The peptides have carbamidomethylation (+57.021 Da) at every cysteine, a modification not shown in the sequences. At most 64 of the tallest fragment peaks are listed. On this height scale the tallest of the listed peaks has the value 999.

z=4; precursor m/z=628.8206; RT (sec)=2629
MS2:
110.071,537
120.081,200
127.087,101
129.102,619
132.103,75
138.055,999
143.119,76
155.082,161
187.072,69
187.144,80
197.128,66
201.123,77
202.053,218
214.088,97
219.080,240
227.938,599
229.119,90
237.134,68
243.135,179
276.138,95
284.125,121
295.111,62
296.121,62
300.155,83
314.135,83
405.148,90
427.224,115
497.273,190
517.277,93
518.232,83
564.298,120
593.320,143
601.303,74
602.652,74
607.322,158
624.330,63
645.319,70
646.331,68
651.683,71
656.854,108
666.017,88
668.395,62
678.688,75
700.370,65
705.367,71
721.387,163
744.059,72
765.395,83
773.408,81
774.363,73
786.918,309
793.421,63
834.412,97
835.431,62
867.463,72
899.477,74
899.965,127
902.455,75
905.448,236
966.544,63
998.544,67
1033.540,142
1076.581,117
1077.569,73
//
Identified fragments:
* 110.071 = immonium H
* 120.081 = immonium F
* 132.103 = y1+
* 155.082 = b2-CH4SO+
* 219.080 = b2+
* 243.135 = y2-H2O+
* 284.125 = b3-CH4SO+
* 300.155 = internal EGI
* 314.135 = internal PSE
* 405.148 = b4+
* 497.273 = y4+
* 517.277 = y9++
* 518.232 = b5+
* 601.303 = b6-CH4SO+
* 668.395 = internal PSELLK
* 705.367 = y6+
* 765.395 = y20+++
* 786.918 = y14++
* 834.412 = y7+
* 905.448 = y8+
* 1033.540 = y9+
Top candidate: AM[+15.9949]EGIFM[+15.9949]KPSELLKAEAHHVEL
Est. probability: 90%
Chemical formula: C111H178N28O34S2
Calculated monoisotopic mass: 2511.2502 Da
Precursor error: +1.2 ppm
Matched intensity: 36%
Backbone bonds with an ion: 10 of 21
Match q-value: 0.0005
Organism: Heterocephalus glaber
Observed mass: 2511.253 Da

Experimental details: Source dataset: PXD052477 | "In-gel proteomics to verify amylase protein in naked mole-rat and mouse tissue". The study's record names Mus musculus and Heterocephalus glaber. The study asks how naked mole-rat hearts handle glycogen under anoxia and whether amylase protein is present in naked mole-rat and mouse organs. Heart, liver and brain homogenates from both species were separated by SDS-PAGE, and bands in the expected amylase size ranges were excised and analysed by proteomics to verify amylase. The sample: extract: in-gel tryptic digest. Digested with trypsin. The spectra come from Orbitrap Exploris 480, and fragmentation was by HCD.